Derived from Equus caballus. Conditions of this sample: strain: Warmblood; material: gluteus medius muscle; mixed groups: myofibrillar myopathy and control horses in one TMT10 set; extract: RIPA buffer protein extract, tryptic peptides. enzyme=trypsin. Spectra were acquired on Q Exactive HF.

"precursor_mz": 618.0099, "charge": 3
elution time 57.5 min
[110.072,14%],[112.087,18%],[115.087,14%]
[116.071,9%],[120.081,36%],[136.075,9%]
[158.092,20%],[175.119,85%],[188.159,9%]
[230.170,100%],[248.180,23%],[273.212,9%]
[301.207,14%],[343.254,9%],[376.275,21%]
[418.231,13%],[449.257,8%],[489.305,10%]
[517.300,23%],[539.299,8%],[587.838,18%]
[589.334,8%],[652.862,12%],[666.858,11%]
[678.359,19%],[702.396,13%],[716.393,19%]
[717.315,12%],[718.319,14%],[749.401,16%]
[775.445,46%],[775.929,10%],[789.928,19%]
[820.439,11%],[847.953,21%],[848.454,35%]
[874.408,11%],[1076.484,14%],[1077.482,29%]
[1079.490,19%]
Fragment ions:
| m/z | ion |
|---|---|
| 175.119 | y(1) |
| 775.445 | y(7) |
| 301.207 | b(1) |
| 678.359 | b(4) |
| 749.401 | b(5) |
| 820.439 | b(6) |
| 539.299 | b(8)²⁺ |
| 666.858 | b(11)²⁺ |
| 716.393 | b(12)²⁺ |
| 789.928 | b(13)²⁺ |
| 158.092 | y(1)-NH3 |
| 273.212 | a(1) |
| 112.087 | Imm-R-NH3 |
| 120.081 | Imm-F |
| 230.170 | tag ion |
Candidates, best first: {"[+229.1629]-AFTEAATRPSAVFVR": 0.99}
Elemental formula: C81[13C]4H135N22[15N]O23 | Calculated mass: 1851.0206 Da | Mass error: -6.9 ppm | Share of listed intensity explained: 53% | Backbone bonds with an ion: 9 of 14 | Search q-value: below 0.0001